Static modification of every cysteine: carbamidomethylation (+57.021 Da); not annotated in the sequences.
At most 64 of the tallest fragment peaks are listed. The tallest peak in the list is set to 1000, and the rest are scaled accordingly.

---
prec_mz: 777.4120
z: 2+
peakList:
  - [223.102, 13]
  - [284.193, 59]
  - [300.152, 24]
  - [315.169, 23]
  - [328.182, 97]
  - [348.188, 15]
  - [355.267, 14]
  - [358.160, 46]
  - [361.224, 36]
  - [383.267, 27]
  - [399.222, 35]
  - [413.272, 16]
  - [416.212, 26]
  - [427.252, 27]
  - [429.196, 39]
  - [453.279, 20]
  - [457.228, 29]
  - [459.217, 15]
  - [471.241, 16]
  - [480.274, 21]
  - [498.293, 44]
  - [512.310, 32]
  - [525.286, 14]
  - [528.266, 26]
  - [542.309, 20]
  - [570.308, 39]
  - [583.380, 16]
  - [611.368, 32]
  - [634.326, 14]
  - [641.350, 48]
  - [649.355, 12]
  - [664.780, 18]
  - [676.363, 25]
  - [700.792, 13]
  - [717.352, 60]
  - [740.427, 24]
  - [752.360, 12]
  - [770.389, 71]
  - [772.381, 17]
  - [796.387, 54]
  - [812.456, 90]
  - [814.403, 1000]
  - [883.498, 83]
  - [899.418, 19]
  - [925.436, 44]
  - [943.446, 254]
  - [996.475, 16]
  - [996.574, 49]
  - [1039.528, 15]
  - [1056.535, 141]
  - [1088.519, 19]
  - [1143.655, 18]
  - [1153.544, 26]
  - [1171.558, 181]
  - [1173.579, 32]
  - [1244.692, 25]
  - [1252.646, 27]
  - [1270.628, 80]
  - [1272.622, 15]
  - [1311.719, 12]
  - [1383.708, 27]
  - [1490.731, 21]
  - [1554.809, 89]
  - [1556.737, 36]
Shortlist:
1. LVDIGLMVSWHQR 85%
2. another sequence or form 15%
Modifications: none; Molecular formula: C70H112N20O18S; Error: -5.8 ppm; Matched intensity: 18%; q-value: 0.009; From protein: Polycystin-1-like protein 1 (Pkd1l1, Q8R526); Species: Mus musculus; Measured neutral mass: 1552.809 Da; Stretches of unproven order: L1-D3, I4-G5, M7-R13
Matched peaks: y7 = 943.446 | y8 = 1056.535 | b3 = 328.182 | b5 = 498.293 | y7-18 = 925.436 | b6 = 611.368 | b5-18 = 480.274 | y8-17 = 1039.528

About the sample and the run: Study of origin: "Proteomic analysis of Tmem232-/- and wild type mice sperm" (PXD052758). Taxon: Mus musculus. Sample conditions: material: sperm from caudal epididymis; time: 8 weeks old; multiplexed genotypes: Tmem232 knockout and wild type. Proteins were proteolysed with trypsin. Run on timsTOF Pro. Fragment peaks have been charge-reduced to 1+ wherever their charge could be determined.